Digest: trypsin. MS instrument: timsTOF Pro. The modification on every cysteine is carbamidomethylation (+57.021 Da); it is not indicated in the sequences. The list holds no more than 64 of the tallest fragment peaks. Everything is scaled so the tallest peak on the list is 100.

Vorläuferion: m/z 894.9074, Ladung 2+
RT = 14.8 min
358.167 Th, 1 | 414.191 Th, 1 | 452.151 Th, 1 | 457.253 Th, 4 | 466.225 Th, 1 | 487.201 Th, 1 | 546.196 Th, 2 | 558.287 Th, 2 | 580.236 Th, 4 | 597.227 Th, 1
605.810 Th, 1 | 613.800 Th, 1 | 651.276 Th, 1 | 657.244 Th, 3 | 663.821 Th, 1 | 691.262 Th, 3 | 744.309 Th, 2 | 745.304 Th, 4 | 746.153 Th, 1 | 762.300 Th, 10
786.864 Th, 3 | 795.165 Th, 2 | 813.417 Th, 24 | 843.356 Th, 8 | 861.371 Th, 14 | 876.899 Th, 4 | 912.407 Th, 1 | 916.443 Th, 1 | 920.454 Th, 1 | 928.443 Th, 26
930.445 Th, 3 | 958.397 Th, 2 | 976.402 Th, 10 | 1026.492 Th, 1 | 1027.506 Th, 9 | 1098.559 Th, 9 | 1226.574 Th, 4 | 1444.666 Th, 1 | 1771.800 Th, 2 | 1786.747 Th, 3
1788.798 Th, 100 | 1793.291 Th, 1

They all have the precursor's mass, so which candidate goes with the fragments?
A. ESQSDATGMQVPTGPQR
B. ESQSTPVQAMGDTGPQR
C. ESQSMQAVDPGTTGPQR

Result: C, ESQSMQAVDPGTTGPQR.

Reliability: firm, 99%
Peak annotations: 457.253 y4 | 546.196 b5-NH3 | 558.287 y5 | 613.800 y12^2 | 691.262 b6 | 744.309 b7-H2O | 762.300 b7 | 786.864 y15^2 | 813.417 y8 | 843.356 b8-H2O | 861.371 b8 | 928.443 y9 | 958.397 b9-H2O | 976.402 b9 | 1027.506 y10 | 1098.559 y11 | 1444.666 y14 | 1788.798 p